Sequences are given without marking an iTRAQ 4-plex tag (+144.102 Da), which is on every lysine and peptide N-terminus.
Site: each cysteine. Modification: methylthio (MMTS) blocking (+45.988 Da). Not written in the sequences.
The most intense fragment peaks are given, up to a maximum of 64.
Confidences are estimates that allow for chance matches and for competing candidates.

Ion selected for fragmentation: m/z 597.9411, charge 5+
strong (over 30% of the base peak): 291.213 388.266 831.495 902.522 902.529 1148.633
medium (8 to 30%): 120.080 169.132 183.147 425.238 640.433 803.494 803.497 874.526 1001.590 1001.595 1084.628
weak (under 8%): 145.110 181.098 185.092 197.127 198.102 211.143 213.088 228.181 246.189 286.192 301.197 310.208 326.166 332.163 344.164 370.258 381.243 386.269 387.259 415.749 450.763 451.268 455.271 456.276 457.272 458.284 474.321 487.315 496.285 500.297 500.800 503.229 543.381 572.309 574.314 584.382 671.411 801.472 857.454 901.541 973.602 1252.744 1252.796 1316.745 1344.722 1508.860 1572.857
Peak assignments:
imm F 120.080
whole tag 145.110
PV-CO internal 169.132
PI-CO internal 183.147
SP internal 185.092
PV internal 197.127
PI internal 211.143
b3++ 286.192
y1 291.213
PVI internal 310.208
IDP internal 326.166
VM[+15.9949]P internal 344.164
y2 388.266
PVID internal 425.238
b2 474.321
a3 543.381
y4 584.382
y5 671.411
y6-NH3 801.472
a5 803.497
b5 831.495
b6 902.529
a7 973.602
b7 1001.595
b8-CH4SO 1084.628
b8 1148.633
y12 1316.745
b10 1344.722
b12-CH4SO 1508.860
b12 1572.857
Proposed sequence: KGPPYAVM[+15.9949]PVIDPIVAGTGFSPVPK - secure
Chemical formula: C132[13C]9H225N30[15N]3O35S | Share of listed intensity explained: 64% | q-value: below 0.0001 | Protein's organism: Acidithiobacillus ferrooxidans | Order not fixed by the main ion series: K1-G2, P4-Y5, P9-V10, I11-D12, I14-F20, P22-V23

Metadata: Biological source: Acidithiobacillus ferrooxidans ATCC 53993. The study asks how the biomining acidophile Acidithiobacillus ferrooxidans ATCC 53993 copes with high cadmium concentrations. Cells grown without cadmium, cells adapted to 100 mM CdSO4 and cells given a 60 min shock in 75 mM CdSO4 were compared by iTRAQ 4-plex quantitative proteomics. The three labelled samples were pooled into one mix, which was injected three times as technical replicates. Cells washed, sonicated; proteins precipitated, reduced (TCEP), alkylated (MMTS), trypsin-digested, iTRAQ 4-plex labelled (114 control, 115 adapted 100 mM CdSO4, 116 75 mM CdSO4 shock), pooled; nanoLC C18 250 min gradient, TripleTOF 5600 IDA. Conditions of this sample: strain: ATCC 53993; material: cells; itraq mix: control (114), adapted to 100 mM CdSO4 (115), 60 min shock in 75 mM CdSO4 (116). The digestion used trypsin. Acquired on TripleTOF 5600.